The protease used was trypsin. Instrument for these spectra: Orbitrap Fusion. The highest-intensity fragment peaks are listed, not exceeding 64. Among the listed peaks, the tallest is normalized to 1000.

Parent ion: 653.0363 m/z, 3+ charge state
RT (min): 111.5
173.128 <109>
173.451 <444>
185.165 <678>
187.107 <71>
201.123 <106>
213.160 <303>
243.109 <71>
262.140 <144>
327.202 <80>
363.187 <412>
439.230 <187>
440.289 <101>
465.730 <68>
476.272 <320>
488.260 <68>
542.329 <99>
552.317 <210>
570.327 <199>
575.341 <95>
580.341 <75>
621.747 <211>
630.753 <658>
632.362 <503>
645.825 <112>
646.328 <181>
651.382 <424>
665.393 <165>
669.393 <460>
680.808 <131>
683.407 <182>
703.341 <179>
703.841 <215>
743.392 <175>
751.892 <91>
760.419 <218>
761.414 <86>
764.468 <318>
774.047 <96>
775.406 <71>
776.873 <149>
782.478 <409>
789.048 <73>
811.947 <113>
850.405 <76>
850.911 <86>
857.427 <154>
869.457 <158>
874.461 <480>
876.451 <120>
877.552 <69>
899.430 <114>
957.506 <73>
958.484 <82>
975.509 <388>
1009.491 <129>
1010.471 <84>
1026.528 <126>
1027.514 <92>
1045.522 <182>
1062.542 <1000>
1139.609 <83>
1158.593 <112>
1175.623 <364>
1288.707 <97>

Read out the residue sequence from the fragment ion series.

A neutral mass of 1956.087 Da follows from the precursor at m/z 653.0363 with charge 3+.

y ions in order from the C-terminus, measured from water plus a proton (19.018):
y2 262.140: +243.122 = maybe D + K, or R + S; order not shown
y3 363.187: +101.047 = T
y4 476.272: +113.085 = L/I
y5 575.341: +99.069 = V
y6 632.362: +57.021 = G
y7 760.419: +128.057 = Q
y8 874.461: +114.042 = N
y9 975.509: +101.048 = T
y10 1062.542: +87.033 = S
y11 1175.623: +113.081 = L/I
y12 1288.707: +113.084 = L/I
From: last y ion; to: whole peptide (MH+); difference: 668.39 = a gap (residues unknown)

b ladder, read from the N-terminal end, beginning with a proton (1.007):
b2 213.160: +212.153 = maybe L/I + V; order not shown
b? 327.202: +114.042 = a gap consistent with N, or G + G
b? 440.289: +113.087 = L/I
b? 669.393: +229.104 = maybe Q + T; order not shown
b? 782.478: +113.085 = L/I

Together the steps give [212.153][114.042]L[229.104]LLSTNQGVLT[243.122], with each open stretch written as its mass. Mass does not tell L from I, so L stands for either.

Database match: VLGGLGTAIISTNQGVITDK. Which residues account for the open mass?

VL accounts for the 212.153 gap (calc. 212.152).
GG accounts for the 114.042 gap (calc. 114.043).
GTA accounts for the 229.104 gap (calc. 229.106).
DK accounts for the 243.122 gap (calc. 243.122).
Peptide mass: 1956.089 Da (calculated).

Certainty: 99%
Fragment matches: 1062.542 (y10), 185.165 (a2), 632.362 (y6), 874.461 (y8), 669.393 (b8), 651.382 (b8-H2O), 363.187 (y3), 782.478 (b9), 975.509 (y9), 1175.623 (y11), 476.272 (y4), 764.468 (b9-H2O), 213.160 (b2), 760.419 (y7), 1045.522 (y10-NH3), 743.392 (y7-NH3), 857.427 (y8-NH3), 262.140 (y2), 1158.593 (y11-NH3), 173.128 (int. IS-CO), 201.123 (int. IS), 440.289 (b5), 1288.707 (y12), 575.341 (y5), 958.484 (y9-NH3), 327.202 (b4), 580.341 (b7-H2O), 957.506 (y9-H2O), 243.109 (int. NQ), 877.552 (b10-H2O), 488.260 (y9^2)